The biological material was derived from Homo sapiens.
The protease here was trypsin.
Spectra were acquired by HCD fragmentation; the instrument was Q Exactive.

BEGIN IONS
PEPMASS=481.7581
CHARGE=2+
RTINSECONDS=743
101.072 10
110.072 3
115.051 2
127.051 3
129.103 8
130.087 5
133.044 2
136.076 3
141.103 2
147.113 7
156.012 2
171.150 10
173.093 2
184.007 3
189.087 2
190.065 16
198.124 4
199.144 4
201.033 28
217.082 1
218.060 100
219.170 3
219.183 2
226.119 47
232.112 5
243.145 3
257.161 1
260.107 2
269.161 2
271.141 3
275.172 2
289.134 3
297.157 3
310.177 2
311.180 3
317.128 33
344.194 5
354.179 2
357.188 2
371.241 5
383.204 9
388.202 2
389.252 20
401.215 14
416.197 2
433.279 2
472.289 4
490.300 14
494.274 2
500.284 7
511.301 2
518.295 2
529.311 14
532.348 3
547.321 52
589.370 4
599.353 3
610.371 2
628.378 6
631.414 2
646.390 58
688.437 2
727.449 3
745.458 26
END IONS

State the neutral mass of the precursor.
Neutral mass = 2 × (m/z − 1.00728) = 961.502 Da.

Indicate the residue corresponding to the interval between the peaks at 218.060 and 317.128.
They sit 99.068 apart, and that matches valine (V) (residue mass 99.068).

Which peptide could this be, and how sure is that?
GC(+57.02)VVGTK(+114.04)K
Match probability: 0.99

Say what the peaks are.
y1-H2O 129.103 | y1-NH3 130.087 | C(cam) immonium 133.044 | y1 147.113 | int. VV-CO 171.150 | a2 190.065 | int. VV 199.144 | b2 218.060 | int. C(+57.02)V-CO 232.112 | int. C(+57.02)V 260.107 | a3 289.134 | b3 317.128 | int. TK(+114.04) 344.194 | y2-H2O 371.241 | int. GTK(+114.04)-H2O 383.204 | a4 388.202 | y2 389.252 | int. GTK(+114.04) 401.215 | b4 416.197 | y3-H2O 472.289 | y3 490.300 | int. VGTK(+114.04) 500.284 | y4-H2O 529.311 | y4 547.321 | y5-H2O 628.378 | y5 646.390 | y6-H2O 727.449 | y6 745.458

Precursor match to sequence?
Against the calculated m/z of 481.7580, the error is +0.2 ppm.

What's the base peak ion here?
Ion b2 is the peak at m/z 218.060: the first 2 residues (GC), charge 1+.

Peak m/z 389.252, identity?
m/z: 389.252 | Ion: y2 | Description: the last 2 residues (KK), charge 1+

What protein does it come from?
Large ribosomal subunit protein uL3 (RPL3, P39023), residues 335 to 342.